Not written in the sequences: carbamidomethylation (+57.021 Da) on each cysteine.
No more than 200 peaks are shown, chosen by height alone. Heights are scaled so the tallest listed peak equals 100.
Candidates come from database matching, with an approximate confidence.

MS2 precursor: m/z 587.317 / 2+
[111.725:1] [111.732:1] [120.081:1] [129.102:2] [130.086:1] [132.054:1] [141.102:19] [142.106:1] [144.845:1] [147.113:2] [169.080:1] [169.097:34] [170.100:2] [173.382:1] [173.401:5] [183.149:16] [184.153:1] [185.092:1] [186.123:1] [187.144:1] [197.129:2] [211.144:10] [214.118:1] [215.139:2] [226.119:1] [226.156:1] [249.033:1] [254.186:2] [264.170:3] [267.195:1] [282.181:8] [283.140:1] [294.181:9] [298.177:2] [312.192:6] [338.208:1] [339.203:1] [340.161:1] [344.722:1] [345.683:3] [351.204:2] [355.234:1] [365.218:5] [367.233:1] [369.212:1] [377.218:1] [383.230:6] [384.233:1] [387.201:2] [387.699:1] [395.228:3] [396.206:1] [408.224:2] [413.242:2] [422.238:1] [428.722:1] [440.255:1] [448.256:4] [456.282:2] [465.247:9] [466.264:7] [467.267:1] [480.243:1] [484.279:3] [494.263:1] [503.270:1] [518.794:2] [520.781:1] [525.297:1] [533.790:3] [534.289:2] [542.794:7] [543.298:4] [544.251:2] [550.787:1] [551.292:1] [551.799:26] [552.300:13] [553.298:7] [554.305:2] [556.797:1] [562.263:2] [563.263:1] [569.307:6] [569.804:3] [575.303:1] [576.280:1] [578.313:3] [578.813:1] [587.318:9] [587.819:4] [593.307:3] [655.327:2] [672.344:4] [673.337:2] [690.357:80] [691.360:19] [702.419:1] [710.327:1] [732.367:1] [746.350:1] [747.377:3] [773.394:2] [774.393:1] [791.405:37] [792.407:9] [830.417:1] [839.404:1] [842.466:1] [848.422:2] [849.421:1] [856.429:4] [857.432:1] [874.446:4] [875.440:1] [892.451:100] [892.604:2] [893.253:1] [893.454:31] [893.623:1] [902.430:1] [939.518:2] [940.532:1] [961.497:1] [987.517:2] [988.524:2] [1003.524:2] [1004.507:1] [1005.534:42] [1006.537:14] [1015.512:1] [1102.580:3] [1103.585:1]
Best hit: APITTPQGGGFK
Confidence in the match: 99%
Modifications: none | Molecular formula: C53H84N14O16 | Calculated monoisotopic mass: 1172.6190 Da | Intensity explained: 84% | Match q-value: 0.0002 | Taxon: Ferrimicrobium acidiphilum | Measured neutral mass: 1172.619 Da
Assignments:
mz,ion
120.08,imm(F)
129.10,y1-H2O
130.09,y1-NH3
141.10,a2
142.11,a2 M+1
147.11,y1
169.10,b2
170.10,b2 M+1
183.15,internal-PI-CO
184.15,internal-PI-CO M+1
187.14,internal-IT-CO
197.13,internal-IT-H2O
211.14,internal-PI
215.14,internal-IT
226.12,internal-PQ
254.19,a3
264.17,b3-H2O
282.18,b3
283.14,internal-PQG
294.18,y2
312.19,internal-PIT
340.16,internal-PQGG
345.68,y7^2+
351.20,y3
355.23,a4
365.22,b4-H2O
383.23,b4
384.23,b4 M+1
387.20,y8-H2O^2+
387.70,y8-H2O^2+ M+1
396.21,y8^2+
408.22,y4
413.24,internal-PITT
456.28,a5
465.25,y5
466.26,b5-H2O
467.27,b5-H2O M+1
484.28,b5
494.26,y10-H2O^2+
503.27,y10^2+
542.79,y11-H2O^2+
543.30,y11-H2O^2+ M+1
544.25,internal-PQGGGF
551.80,y11^2+
552.30,y11^2+ M+1
576.28,y6-NH3
578.31,precursor-H2O^2+
578.81,precursor-H2O^2+ M+1
587.32,precursor^2+
587.82,precursor^2+ M+1
593.31,y6
673.34,y7-NH3
690.36,y7
691.36,y7 M+1
773.39,y8-H2O
774.39,y8-H2O M+1
791.41,y8
792.41,y8 M+1
874.45,y9-H2O
892.45,y9
893.45,y9 M+1
1005.53,y10
1006.54,y10 M+1
1102.58,y11
1103.59,y11 M+1

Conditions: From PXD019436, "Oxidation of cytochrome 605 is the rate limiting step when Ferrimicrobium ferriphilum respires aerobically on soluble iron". Sample organism: Ferrimicrobium acidiphilum DSM 19497. Experimental condition: run type: fraction series; strain: DSM 19497; material: cells; fraction: basic reverse phase fraction 07. Protease: trypsin. Run on Orbitrap Fusion, fragmented with HCD.